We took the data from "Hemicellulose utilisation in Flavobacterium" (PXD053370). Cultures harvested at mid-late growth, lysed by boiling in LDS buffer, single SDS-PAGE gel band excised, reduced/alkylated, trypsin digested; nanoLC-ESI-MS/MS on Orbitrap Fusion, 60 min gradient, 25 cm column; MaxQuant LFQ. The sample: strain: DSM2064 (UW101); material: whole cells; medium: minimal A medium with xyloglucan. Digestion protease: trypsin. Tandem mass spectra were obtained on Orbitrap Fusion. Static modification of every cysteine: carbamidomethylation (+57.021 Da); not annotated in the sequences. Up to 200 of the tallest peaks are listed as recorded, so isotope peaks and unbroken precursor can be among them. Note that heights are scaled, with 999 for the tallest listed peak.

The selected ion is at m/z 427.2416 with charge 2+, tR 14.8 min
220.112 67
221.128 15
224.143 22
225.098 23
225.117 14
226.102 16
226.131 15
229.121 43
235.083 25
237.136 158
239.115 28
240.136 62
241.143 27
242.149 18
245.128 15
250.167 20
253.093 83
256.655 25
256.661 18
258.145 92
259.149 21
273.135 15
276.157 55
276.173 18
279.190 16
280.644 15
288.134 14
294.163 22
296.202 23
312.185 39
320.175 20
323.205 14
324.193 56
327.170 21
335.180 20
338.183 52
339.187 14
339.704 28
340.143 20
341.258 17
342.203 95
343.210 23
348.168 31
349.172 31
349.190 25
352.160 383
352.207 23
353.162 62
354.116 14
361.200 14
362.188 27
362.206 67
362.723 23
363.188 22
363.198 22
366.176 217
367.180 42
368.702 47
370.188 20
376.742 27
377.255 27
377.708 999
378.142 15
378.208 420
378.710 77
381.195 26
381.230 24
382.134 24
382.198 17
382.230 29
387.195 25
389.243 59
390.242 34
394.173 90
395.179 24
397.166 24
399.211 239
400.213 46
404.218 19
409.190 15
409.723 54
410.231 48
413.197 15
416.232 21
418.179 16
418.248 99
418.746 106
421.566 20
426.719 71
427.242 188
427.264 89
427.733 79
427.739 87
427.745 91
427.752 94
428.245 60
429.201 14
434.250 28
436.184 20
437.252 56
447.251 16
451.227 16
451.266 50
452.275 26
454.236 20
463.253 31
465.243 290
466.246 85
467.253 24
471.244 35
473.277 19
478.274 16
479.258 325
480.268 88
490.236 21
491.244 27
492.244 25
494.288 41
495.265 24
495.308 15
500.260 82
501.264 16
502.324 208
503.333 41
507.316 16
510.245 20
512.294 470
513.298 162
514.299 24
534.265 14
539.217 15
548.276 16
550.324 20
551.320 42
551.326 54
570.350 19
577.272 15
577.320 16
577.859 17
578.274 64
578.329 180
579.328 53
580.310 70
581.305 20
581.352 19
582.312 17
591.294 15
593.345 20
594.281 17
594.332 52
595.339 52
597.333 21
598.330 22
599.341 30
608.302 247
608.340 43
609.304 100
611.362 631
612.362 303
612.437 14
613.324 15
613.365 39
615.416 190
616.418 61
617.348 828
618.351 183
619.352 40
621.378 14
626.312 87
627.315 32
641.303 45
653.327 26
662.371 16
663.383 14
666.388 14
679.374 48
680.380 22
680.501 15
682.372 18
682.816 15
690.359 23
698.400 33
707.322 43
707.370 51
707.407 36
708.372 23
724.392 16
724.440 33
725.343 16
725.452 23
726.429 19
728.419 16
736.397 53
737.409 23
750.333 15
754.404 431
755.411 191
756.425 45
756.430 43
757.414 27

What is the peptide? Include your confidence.
VHDLLEK
Match confidence: 99%

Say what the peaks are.
- int(HD-CO), 225.10
- b2, 237.14
- int(HD), 253.09
- y2-H2O, 258.15
- y2-H2O iso1, 259.15
- y2, 276.16
- int(DLL), 342.20
- int(DLL) iso1, 343.21
- b3, 352.16
- b3 iso1, 353.16
- int(HDL), 366.18
- int(HDL) iso1, 367.18
- y6-H2O^2, 368.70
- y6^2, 377.71
- y6^2 iso1, 378.21
- y6^2 iso2, 378.71
- y3, 389.24
- precursor^2, 427.24
- a4, 437.25
- b4, 465.24
- b4 iso1, 466.25
- b4 iso2, 467.25
- int(DLLE), 471.24
- int(HDLL), 479.26
- y4, 502.32
- y4 iso1, 503.33
- b5, 578.33
- b5 iso1, 579.33
- y5-H2O, 599.34
- y5, 617.35
- y5 iso1, 618.35
- y5 iso2, 619.35
- a6, 679.37
- a6 iso1, 680.38
- b6, 707.37
- b6 iso1, 708.37
- y6-H2O, 736.40
- y6, 754.40
- y6 iso1, 755.41